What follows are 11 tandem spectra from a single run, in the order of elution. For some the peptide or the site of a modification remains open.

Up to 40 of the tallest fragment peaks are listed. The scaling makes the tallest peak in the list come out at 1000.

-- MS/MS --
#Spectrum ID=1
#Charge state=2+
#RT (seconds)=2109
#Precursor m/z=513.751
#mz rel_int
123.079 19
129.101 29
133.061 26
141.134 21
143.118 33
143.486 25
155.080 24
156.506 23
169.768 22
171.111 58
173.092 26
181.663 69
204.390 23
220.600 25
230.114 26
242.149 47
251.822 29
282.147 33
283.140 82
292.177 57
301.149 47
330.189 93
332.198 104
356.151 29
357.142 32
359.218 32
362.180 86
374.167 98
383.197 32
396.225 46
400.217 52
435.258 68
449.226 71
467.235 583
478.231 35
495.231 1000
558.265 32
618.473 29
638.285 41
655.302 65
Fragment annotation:
133.061  y1
374.167  y4
655.302  y7
171.111  b2
242.149  b3
356.151  y4-H2O
357.142  y4-NH3
638.285  y7-NH3
143.118  a2
First choice: VAAEPPSPGSN with an M+1 precursor - 80% or anything else - 20%

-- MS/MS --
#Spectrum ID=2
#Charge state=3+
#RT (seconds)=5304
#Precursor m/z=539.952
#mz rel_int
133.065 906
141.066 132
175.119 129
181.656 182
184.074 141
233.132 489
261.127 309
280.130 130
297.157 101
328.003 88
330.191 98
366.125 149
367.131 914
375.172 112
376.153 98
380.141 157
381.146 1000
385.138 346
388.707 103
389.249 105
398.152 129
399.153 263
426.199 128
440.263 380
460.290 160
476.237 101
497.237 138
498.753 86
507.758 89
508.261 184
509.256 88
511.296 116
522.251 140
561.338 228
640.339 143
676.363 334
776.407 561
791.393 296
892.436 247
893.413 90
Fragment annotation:
175.119  y1
440.263  y4
511.296  y5
640.339  y6
First choice: LAPAQEAPAQEAPAPR with an M+1 precursor - 85% or anything else - 15%
Molecular formula: C70H113N21O23

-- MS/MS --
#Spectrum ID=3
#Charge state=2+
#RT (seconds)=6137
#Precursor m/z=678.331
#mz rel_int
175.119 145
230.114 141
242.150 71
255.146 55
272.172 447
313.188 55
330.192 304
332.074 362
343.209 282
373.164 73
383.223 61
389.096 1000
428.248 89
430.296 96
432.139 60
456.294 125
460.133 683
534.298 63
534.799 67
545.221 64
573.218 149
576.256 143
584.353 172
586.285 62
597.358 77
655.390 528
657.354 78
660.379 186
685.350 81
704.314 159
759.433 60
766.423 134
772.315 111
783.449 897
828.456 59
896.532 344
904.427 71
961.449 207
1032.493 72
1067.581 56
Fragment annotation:
175.119  y1
272.172  y2
343.209  y3
456.294  y4
584.353  y5
655.390  y6
783.449  y7
896.532  y8
332.074  b3
389.096  b4
460.133  b5
573.218  b6
772.315  b8
255.146  y2-NH3
766.423  y7-NH3
432.139  a5
545.221  a6
242.150  int. IQ
313.188  int. AIQ
First choice: C(pyrocam)MGGAIQAQLAPR - 70% or anything else - 30%

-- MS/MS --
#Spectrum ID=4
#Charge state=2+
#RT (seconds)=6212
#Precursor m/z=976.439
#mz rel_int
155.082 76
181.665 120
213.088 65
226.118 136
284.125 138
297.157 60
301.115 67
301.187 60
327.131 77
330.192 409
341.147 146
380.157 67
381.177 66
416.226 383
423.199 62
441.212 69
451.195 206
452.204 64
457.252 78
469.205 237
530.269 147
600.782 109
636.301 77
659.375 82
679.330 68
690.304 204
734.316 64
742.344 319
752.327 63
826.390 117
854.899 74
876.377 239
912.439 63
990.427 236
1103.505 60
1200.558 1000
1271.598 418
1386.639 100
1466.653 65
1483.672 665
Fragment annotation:
416.226  y4
530.269  y5
690.304  y6
876.377  y7
990.427  y8
1103.505  y9
1200.558  y10
600.782  y10^2
1271.598  y11
636.301  y11^2
1386.639  y12
1483.672  y13
742.344  y13^2
826.390  y15^2
854.899  y16^2
301.115  b4
469.205  b6
752.327  b9
1466.653  y13-NH3
380.157  b5-H2O
451.195  b6-H2O
734.316  b9-H2O
441.212  a6
155.082  int. GP
213.088  int. PD
226.118  int. AGP
284.125  int. APD
297.157  int. AGPA
381.177  int. PAPD
First choice: N(deam)GAGPAPDAPLNWC(cam)NPSGR - 99%
Molecular formula: C82H122N26O28S

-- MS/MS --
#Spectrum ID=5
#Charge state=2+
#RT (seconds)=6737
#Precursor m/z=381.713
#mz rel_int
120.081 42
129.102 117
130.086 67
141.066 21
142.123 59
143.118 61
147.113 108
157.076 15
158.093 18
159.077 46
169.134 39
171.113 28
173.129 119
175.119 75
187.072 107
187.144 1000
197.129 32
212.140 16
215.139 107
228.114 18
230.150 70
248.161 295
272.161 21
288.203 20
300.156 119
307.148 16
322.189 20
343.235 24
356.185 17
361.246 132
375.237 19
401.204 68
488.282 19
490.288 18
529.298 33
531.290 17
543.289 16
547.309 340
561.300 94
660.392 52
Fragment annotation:
175.119  y1
288.203  y2
375.237  y3
561.300  y5
158.093  y1-NH3
543.289  y5-H2O
173.129  a2
230.150  a3
First choice: SLGESLR with an M+1 precursor - 50% or SIASIDR with an M+1 precursor - 25% or anything else - 25%

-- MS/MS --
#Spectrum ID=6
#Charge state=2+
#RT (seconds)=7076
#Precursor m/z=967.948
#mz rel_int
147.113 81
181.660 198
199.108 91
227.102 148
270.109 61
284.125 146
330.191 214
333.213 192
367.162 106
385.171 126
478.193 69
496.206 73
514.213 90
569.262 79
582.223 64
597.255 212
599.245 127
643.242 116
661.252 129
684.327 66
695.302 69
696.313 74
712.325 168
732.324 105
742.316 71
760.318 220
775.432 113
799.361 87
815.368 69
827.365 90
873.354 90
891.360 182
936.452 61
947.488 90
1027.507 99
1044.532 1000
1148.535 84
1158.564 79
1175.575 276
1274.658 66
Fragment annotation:
147.113  y1
333.213  y3
775.432  y7
947.488  y9
1044.532  y10
1175.575  y11
227.102  b2
284.125  b3
385.171  b4
514.213  b5
661.252  b6
760.318  b7
891.360  b8
1027.507  y10-NH3
367.162  b4-H2O
496.206  b5-H2O
597.255  b6-CH4SO
643.242  b6-H2O
742.316  b7-H2O
827.365  b8-CH4SO
873.354  b8-H2O
199.108  a2
732.324  a7
270.109  int. PGD
599.245  int. PGDNTN
First choice: PEGTEM(ox)VMPGDNTNISVK - 99%
Molecular formula: C79H131N21O31S2
Specificity: one end was not made by the enzyme

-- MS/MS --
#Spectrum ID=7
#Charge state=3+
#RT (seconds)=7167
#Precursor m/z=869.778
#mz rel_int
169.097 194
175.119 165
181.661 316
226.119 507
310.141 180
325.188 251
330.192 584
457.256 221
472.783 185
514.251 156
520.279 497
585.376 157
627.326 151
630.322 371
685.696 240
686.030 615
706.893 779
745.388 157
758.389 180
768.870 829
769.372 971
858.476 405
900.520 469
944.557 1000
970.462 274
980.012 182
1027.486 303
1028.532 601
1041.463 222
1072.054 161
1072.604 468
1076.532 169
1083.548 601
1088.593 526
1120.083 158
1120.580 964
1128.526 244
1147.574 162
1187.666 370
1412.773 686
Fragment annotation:
175.119  y1
585.376  y5
944.557  y8
472.783  y8^2
1072.604  y10
1120.083  y23^2
First choice: AEPAPSPPAAQPAGAAEGAPYVTPLVR with a sodium ion in place of a proton (+21.982 Da) (unlocalised) - 40% or anything else - 60%

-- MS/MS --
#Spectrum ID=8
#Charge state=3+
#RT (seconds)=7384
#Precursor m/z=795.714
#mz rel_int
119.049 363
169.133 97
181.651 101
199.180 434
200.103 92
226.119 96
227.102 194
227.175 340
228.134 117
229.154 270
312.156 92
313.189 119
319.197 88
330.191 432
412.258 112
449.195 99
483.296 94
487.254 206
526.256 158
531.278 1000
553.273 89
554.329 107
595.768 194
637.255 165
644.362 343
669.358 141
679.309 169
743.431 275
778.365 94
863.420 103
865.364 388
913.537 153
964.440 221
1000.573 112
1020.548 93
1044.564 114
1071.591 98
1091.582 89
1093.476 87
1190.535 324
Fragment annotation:
449.195  y3
679.309  y5
865.364  y7
964.440  y8
1093.476  y9
1190.535  y10
595.768  y10^2
313.189  b3
412.258  b4
483.296  b5
554.329  b6
669.358  b7
312.156  int. DPV
526.256  int. PVDVD
First choice: IAQVAADPVDVDPEVADMVC(cam)NR with an M+1 precursor - 99%
Molecular formula: C99H162N28O36S2

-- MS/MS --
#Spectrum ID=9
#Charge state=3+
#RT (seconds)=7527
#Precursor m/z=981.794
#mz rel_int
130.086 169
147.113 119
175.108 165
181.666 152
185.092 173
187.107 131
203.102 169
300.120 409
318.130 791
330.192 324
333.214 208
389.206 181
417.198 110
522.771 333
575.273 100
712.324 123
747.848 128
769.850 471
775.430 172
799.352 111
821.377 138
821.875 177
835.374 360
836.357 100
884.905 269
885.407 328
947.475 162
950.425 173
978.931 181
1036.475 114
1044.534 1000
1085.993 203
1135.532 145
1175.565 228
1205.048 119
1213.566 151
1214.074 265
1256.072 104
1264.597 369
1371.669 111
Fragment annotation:
147.113  y1
333.214  y3
775.430  y7
947.475  y9
1044.534  y10
522.771  y10^2
1175.565  y11
978.931  y18^2
1085.993  y20^2
1135.532  y21^2
1213.566  y23^2
203.102  b2
318.130  b3
417.198  b4
575.273  b6
130.086  y1-NH3
1205.048  y23-NH3^2
185.092  b2-H2O
300.120  b3-H2O
175.108  a2
389.206  a4
187.107  int. SV
1214.074  y23^2 M+1
First choice: TTDVTGVVTLPEGTEMVMPGDNTNISVK with a calcium ion in place of two protons (+37.947 Da) (unlocalised) - 90%

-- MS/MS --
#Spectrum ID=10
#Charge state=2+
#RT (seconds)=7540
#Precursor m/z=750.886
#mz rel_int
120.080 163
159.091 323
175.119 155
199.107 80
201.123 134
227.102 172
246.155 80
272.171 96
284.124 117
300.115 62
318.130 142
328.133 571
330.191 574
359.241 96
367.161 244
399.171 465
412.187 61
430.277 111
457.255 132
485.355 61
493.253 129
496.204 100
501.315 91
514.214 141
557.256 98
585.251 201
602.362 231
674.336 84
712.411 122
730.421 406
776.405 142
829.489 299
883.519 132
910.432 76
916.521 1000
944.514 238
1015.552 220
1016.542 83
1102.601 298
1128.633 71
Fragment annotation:
175.119  y1
246.155  y2
359.241  y3
430.277  y4
501.315  y5
602.362  y6
730.421  y7
829.489  y8
916.521  y9
1102.601  y10
328.133  b3
399.171  b4
585.251  b5
712.411  y7-H2O
557.256  a5
159.091  W immonium
First choice: C(pyrocam)ALAWSVQTAALAR - 70% or anything else - 30%

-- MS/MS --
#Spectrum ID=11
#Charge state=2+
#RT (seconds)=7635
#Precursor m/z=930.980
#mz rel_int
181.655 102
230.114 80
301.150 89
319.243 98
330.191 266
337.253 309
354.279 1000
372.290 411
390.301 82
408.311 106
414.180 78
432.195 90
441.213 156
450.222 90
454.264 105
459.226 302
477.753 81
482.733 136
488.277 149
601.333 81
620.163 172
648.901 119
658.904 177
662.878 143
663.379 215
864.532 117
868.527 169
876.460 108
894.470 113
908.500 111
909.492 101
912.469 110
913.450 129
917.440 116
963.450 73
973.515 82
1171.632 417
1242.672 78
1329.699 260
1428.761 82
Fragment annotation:
973.515  y9
1171.632  y11
1242.672  y12
1329.699  y13
1428.761  y14
230.114  b3
301.150  b4
432.195  b5
414.180  b5-H2O
First choice: SAAAMVSAPTEVVEITGAR with an M+1 precursor - 90%
Molecular formula: C78H134N22O28S

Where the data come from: This sample is of Mycobacterium tuberculosis H37Rv origin. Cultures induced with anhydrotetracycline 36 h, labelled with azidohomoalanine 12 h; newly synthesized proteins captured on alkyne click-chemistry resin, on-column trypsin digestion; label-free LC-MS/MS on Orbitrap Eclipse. Digestion enzyme: trypsin. The mass spectrometer used for acquisition was Orbitrap Eclipse.